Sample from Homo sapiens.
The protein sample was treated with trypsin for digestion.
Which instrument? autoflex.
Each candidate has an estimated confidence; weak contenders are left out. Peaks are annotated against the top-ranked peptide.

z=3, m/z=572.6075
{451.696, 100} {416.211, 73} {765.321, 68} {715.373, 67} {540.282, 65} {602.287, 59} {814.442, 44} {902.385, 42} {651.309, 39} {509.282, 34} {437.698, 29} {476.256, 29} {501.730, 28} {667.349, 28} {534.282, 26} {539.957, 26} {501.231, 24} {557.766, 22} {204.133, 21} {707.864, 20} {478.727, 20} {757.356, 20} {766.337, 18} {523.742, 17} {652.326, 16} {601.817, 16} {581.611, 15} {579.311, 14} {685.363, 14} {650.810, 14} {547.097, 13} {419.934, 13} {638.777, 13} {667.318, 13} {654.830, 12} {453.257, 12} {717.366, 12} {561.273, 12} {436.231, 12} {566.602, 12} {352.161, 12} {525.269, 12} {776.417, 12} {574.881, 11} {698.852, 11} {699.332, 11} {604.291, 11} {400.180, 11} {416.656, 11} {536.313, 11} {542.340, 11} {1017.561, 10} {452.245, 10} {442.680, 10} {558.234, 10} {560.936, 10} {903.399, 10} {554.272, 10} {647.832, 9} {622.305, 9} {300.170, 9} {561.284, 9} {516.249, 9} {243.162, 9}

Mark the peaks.
204.133 = y2; 416.211 = y4; 602.287 = y5; 715.373 = y6; 814.442 = y7; 476.256 = y8(2+); 765.321 = b6; 902.385 = b7; 451.696 = b7(2+); 501.231 = b8(2+); 557.766 = b9(2+); 650.810 = b10(2+); 699.332 = b11(2+); 453.257 = b4-98; 667.349 = b6-98; 452.245 = b8-98(2+); 601.817 = b10-98(2+); 707.864 = b12-98(2+); 539.957 = parent-98(3+); 566.602 = parent-18(3+); 300.170 = IW internal; 352.161 = VDH internal; 501.730 = b8(2+) M+1

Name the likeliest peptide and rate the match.
VRS(+79.97)QVDHVIWPDGK, near certain, 99%

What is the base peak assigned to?
The peak at m/z 451.696 is assigned to b7(2+), which represents the first 7 residues (VRSQVDH), charge 2+.

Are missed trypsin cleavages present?
1, namely after R2.

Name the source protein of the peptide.
S-adenosylhomocysteine hydrolase-like protein 1 (AHCYL1, O43865), residues 419 to 432 (shared; other genes: 1).

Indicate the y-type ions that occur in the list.
y2, y4, y5, y6, y7 and y8.